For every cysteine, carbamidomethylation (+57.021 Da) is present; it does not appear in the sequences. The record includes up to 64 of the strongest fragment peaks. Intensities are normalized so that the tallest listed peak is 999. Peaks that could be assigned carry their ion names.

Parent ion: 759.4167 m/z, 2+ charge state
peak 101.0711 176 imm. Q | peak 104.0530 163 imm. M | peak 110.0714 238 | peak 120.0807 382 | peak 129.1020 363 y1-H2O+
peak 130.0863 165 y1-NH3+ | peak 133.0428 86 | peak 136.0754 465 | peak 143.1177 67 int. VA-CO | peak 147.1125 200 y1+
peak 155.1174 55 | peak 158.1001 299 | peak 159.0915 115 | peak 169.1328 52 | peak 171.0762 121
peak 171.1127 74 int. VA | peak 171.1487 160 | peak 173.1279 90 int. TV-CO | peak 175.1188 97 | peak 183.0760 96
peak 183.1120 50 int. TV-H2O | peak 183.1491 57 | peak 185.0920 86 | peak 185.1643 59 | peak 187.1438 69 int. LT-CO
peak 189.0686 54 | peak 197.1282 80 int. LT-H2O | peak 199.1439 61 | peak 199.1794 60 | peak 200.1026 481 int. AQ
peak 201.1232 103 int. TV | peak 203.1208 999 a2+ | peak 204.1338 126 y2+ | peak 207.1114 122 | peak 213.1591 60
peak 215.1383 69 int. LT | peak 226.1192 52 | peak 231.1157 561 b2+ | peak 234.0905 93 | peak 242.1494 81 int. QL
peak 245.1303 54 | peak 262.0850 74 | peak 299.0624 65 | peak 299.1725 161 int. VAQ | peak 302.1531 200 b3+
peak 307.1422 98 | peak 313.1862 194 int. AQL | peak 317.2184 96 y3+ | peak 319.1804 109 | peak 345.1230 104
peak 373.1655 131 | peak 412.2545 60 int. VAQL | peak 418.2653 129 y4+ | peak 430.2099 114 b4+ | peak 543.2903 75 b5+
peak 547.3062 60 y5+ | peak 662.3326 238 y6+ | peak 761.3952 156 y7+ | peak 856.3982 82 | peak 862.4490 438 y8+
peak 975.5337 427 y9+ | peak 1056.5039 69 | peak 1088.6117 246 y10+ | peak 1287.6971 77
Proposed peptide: MVAQLLTVDETLGK [99%]
Mods: none; Formula: C66H116N16O22S; Calculated mass: 1516.8171 Da; Precursor mass error: +1.2 ppm; Backbone bonds with an ion: 12 of 13; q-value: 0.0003

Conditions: Cleavage enzyme: trypsin. These spectra were measured on Q Exactive. Multiply charged fragments may be listed at their singly charged m/z, since the data were charge-deconvoluted.